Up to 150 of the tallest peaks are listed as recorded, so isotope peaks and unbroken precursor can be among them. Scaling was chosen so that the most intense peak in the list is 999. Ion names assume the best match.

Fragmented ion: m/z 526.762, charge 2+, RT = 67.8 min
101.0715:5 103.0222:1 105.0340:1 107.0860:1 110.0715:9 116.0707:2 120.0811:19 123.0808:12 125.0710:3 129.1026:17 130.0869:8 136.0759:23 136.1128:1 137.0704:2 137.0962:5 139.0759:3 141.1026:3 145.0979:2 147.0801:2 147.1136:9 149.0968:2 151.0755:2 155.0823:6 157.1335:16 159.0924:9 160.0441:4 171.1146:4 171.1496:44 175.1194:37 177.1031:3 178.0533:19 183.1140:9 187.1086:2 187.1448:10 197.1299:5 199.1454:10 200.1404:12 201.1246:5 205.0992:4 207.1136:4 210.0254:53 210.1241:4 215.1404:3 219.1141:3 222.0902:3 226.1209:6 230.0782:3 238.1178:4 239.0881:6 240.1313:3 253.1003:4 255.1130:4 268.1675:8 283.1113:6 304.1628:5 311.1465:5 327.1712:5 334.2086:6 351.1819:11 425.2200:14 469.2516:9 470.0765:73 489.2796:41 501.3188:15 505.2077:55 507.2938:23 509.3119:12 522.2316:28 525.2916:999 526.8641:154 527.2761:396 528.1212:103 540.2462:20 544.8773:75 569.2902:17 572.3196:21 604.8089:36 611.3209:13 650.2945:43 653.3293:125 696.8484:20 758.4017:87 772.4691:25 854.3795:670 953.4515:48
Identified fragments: [(175.12, "y1 +R"), (304.16, "y2 +E"), (522.23, "y3 +W(+31.99)"), (650.29, "y4 +Q"), (854.38, "y6 +GF"), (953.45, "y7 +V"), (199.15, "b2 +VV"), (505.21, "y3-NH3"), (171.15, "a2"), (177.10, "internal GF-CO"), (205.10, "internal GF"), (101.07, "Q immonium"), (120.08, "F immonium"), (159.09, "W immonium")]
Top hit: VVGFQW(+31.99)ER (highly likely)
PTMs: dioxidation on W6 | Formula: C48H69N13O14 | Calculated monoisotopic mass: 1051.5087 Da | Intensity explained: 27% | Source protein: Mitochondrial putative NADH:ubiquinone oxidoreductase 6.5 kDa subunit (CHLRE_05g244901v5, Q6QIV8) | Protein positions: 4-11 | Organism: Chlamydomonas reinhardtii | Measured neutral mass: 1051.509 Da

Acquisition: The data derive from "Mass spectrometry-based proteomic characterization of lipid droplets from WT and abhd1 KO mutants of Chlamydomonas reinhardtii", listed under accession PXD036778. The sample under study is from Chlamydomonas reinhardtii. Sample conditions: material: isolated lipid droplets; treatment: nitrogen starvation; genotype: wild type. Enzyme used for proteolysis: trypsin. The mass spectrometer was Q Exactive HF.